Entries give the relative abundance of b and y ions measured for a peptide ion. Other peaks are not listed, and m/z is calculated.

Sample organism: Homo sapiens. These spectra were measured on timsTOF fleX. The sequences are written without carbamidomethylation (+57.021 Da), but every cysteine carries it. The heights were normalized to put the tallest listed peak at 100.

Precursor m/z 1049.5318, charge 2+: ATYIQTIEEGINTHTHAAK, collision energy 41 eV
664.353	14	y6
791.430	5	b7
879.443	11	y8
1049.515	100	b9
1049.549	16	y10
1307.634	13	y12

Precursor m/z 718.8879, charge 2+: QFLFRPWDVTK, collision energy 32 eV
347.229	66	y3
389.218	58	b3
462.256	64	y4
648.335	46	y5
692.388	62	b5
745.388	100	y6
901.489	73	y7
975.520	62	b7
1048.557	42	y8
1090.547	96	b8
1161.641	18	y9
1189.615	20	b9
1290.663	19	b10

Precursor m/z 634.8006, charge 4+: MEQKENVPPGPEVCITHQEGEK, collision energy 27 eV
261.090	32	b2
333.177	41	y3
364.172	56	y6^2+
380.668	18	b6^2+
462.219	13	y4
471.238	38	y8^2+
478.729	34	b8^2+
527.255	23	b9^2+
604.292	43	b11^2+
646.286	21	b5
665.309	12	y11^2+
713.835	40	y12^2+
727.337	23	y6
742.346	30	y13^2+
760.329	17	b6
790.872	100	y14^2+
828.385	18	y7
839.399	66	y15^2+
859.398	65	b7
941.469	17	y8
1010.476	22	y18^2+
1101.499	16	y9
1110.525	27	b10

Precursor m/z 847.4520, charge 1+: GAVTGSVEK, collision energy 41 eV
329.182	100	b4
386.203	92	b5
519.277	68	y5
620.325	92	y6
701.346	55	b8
719.393	83	y7

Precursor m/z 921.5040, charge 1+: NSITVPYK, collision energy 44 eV
310.176	54	y2
315.166	54	b3
407.229	100	y3
416.214	54	b4
506.297	38	y4
515.282	53	b5
607.345	62	y5
720.429	42	y6

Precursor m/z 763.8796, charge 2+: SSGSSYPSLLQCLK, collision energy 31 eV
406.157	51	b5
548.286	40	y4
569.220	50	b6
661.370	100	y5
666.273	53	b7
861.486	66	y7
866.389	30	b9
958.539	93	y8
1121.602	70	y9

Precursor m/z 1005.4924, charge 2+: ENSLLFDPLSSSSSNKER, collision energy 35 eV
704.361	72	b6
819.388	50	b7
981.460	52	y9
1191.596	100	y11
1306.623	41	y12

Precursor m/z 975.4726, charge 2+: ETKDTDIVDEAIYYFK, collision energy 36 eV
359.193	93	b3
457.245	13	y3
474.219	49	b4
575.267	86	b5
620.308	52	y4
690.294	47	b6
733.392	83	y5
803.378	100	b7
1017.474	37	b9
1260.651	49	y10
1591.753	23	y13

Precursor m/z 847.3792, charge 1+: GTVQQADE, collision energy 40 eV
386.203	58	b4
462.183	67	y4
514.262	68	b5
585.299	100	b6
590.242	68	y5
689.310	51	y6
700.326	74	b7

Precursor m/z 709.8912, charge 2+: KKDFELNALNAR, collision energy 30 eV
360.199	100	y3
372.224	73	b3
473.283	55	y4
519.293	69	b4
544.320	39	y5
648.335	50	b5
658.363	88	y6
761.419	93	b6
771.447	58	y7
900.490	48	y8
1047.558	58	y9
1162.585	60	y10
1290.680	48	y11

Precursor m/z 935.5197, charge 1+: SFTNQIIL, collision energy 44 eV
450.198	76	b4
486.329	47	y4
578.257	100	b5
600.372	64	y5
691.341	61	b6
804.425	55	b7